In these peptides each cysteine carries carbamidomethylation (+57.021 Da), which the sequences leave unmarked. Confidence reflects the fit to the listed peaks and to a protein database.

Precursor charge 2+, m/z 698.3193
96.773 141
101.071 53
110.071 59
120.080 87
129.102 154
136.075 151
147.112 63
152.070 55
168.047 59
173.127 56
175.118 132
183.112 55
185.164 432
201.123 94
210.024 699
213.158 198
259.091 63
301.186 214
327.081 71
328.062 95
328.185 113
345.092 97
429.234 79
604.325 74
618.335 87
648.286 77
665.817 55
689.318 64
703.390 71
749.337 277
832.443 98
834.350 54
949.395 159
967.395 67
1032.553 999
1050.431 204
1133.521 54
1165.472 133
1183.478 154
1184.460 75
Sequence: VIDTW[Dioxidation]TETNER - 90%
Molecular formula: C58H90N16O24
Theoretical neutral mass: 1394.6314 Da
Precursor mass error: -5.3 ppm
Share of listed intensity explained: 31%
Neutral mass: 1394.624 Da
Stretches of unproven order: V1-I2, E7-E10
Ions assigned: 175.118 = y1; 648.286 = y5; 749.337 = y6; 1183.478 = y9; 213.158 = b2; 328.185 = b3; 429.234 = b4; 949.395 = y7-H2O; 1165.472 = y9-H2O; 185.164 = a2; 689.318 = parent-H2O++

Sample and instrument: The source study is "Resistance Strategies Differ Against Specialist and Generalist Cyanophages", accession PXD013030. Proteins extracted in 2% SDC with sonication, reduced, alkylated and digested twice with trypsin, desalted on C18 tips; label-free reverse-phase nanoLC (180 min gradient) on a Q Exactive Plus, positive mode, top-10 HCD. Sample conditions: organism: Synechococcus; treatment: cyanophage infection. The digest was prepared with trypsin. MS/MS fragmentation: HCD.